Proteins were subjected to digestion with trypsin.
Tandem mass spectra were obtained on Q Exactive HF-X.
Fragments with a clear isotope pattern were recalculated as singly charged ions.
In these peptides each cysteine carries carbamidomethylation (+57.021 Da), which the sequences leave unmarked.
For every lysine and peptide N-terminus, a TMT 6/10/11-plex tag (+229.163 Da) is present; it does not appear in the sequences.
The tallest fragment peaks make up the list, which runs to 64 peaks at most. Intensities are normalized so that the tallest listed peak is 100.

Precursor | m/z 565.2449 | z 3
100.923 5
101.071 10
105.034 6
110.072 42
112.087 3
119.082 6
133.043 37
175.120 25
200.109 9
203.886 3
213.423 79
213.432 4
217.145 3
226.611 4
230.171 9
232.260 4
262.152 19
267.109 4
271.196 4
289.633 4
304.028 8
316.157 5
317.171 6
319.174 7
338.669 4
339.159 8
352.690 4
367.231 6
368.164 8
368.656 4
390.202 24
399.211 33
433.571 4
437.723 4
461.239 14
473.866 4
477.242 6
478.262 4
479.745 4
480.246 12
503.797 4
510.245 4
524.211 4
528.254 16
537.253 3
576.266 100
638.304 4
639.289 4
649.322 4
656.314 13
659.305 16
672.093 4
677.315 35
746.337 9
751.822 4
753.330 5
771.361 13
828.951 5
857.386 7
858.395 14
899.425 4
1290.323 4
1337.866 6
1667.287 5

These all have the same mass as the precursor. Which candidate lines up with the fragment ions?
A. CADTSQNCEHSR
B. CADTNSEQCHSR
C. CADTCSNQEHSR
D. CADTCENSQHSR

Select C (CADTCSNQEHSR).

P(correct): 0.99
Fragment ions: 101.071 imm(Q), 110.072 imm(H), 112.087 imm(R-NH3), 133.043 imm(C(cam)), 175.120 y1+, 200.109 y3++, 230.171 intact tag, 262.152 y2+, 267.109 internal EH, 390.202 b1+, 399.211 y3+, 461.239 b2+, 510.245 y4-H2O+, 528.254 y4+, 576.266 b3+, 638.304 y5-H2O+, 639.289 y5-NH3+, 649.322 a4+, 656.314 y5+, 659.305 b4-H2O+, 677.315 b4+, 753.330 y6-NH3+, 857.386 y7+